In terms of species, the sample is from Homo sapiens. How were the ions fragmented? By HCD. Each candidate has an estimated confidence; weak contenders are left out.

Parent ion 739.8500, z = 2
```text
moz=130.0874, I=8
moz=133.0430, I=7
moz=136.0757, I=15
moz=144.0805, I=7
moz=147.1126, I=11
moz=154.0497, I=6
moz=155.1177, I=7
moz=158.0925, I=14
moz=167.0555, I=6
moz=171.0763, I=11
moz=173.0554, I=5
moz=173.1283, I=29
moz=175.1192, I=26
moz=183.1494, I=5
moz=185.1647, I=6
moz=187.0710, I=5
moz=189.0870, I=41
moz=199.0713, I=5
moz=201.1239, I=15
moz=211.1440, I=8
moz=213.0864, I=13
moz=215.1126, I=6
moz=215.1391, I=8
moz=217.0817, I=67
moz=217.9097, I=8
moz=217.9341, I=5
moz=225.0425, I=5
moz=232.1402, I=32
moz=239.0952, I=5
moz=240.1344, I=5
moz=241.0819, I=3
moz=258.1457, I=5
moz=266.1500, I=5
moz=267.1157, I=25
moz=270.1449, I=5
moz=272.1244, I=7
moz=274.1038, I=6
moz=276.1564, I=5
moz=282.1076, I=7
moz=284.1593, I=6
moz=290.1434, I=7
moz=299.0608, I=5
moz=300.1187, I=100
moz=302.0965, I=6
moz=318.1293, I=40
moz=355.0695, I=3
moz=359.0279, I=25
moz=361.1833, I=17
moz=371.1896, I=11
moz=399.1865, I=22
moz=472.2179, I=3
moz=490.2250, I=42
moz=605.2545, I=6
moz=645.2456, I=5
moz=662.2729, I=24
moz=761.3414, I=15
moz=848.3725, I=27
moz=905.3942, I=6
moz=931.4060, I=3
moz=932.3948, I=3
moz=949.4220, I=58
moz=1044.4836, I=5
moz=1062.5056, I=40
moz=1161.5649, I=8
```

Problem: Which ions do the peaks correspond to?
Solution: 175.1192 = y1, 232.1402 = y2, 361.1833 = y3, 490.2250 = y4, 605.2545 = y5, 662.2729 = y6, 761.3414 = y7, 848.3725 = y8, 949.4220 = y9, 1062.5056 = y10, 1161.5649 = y11, 217.0817 = b2, 318.1293 = b3, 158.0925 = y1-NH3, 215.1126 = y2-NH3, 472.2179 = y4-H2O, 645.2456 = y6-NH3, 931.4060 = y9-H2O, 932.3948 = y9-NH3, 199.0713 = b2-H2O, 300.1187 = b3-H2O, 399.1865 = b4-H2O, 189.0870 = a2, 173.0554 = GD internal, 173.1283 = TV-CO internal, 187.0710 = EG internal, 201.1239 = TV internal, 215.1391 = IT internal, 272.1244 = VGD internal, 302.0965 = GDE internal

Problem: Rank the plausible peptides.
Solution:
* SETVITSVGDEEGR 0.99

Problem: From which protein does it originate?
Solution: Dickkopf-related protein 3 (DKK3, Q9UBP4), residues 129 to 142.

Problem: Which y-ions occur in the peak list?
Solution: y1, y2, y3, y4, y5, y6, y7, y8, y9, y10 and y11.

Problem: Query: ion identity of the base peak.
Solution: That's b3-H2O at m/z 300.1187, in other words the first 3 residues (SET), charge 1+ after loss of water.

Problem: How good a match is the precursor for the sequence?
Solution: The computed m/z is 739.8521; the error is therefore -2.8 ppm.